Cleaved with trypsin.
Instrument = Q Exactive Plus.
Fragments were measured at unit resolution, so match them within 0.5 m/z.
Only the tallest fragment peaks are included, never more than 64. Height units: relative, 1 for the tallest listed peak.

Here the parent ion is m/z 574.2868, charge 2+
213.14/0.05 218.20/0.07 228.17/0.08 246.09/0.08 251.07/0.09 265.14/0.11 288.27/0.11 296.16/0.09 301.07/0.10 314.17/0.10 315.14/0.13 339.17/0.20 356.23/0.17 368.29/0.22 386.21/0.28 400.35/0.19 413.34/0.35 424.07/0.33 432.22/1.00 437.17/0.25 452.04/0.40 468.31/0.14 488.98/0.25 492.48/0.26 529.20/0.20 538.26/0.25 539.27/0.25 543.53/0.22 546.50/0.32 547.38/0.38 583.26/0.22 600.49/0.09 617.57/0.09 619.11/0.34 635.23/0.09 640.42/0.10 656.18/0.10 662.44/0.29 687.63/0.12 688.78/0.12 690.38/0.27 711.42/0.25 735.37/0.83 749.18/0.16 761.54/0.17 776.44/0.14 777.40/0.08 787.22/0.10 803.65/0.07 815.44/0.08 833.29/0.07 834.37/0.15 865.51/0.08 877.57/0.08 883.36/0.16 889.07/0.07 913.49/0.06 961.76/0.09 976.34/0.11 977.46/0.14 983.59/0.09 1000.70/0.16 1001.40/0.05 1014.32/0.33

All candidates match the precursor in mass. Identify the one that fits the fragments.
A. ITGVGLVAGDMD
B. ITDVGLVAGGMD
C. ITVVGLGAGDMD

Answer: C, ITVVGLGAGDMD. Matched b and y fragment ions: 7 for A, 4 for B and 11 for C.

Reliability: 0.99
Assigned peaks: [(735.37, "y8"), (413.34, "b4"), (1014.32, "b11"), (711.42, "b8"), (437.17, "y4"), (583.26, "b6"), (883.36, "b10"), (834.37, "y9"), (265.14, "y2"), (640.42, "b7"), (314.17, "b3"), (296.16, "b3-H2O"), (865.51, "b10-H2O")]